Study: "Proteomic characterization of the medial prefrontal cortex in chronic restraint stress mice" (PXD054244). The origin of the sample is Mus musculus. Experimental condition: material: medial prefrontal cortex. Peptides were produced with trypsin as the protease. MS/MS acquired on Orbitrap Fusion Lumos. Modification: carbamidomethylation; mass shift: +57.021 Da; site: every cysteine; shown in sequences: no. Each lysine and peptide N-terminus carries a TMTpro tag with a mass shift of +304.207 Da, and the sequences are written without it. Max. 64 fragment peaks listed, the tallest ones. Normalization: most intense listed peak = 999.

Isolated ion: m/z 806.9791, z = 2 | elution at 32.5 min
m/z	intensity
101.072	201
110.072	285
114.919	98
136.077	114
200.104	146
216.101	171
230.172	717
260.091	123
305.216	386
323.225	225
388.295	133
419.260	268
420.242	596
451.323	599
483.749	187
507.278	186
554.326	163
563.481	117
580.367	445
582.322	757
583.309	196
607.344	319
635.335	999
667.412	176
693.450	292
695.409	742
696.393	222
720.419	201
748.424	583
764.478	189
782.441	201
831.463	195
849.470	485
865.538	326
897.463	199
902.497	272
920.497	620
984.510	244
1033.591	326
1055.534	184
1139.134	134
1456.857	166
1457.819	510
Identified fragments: y1 451.32, y2 580.37, y3 693.45, y5 865.54, b1 420.24, b2 507.28, b3 635.34, b4 748.42, b5 849.47, b6 920.50, b7 1033.59, b5-H2O 831.46, b6-H2O 902.50, a3 607.34, int(SQ) 216.10, Imm-Q 101.07, intact tag 305.22
Best hit: DSQITAIEK (0.99)
Chemical formula: C58[13C]14H123N13[15N]4O23; Bonds covered: 8 of 8; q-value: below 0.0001; Source protein: RNA polymerase II-associated factor 1 homolog (Paf1, Q8K2T8); Protein positions: 173-181; Neutral mass: 1611.944 Da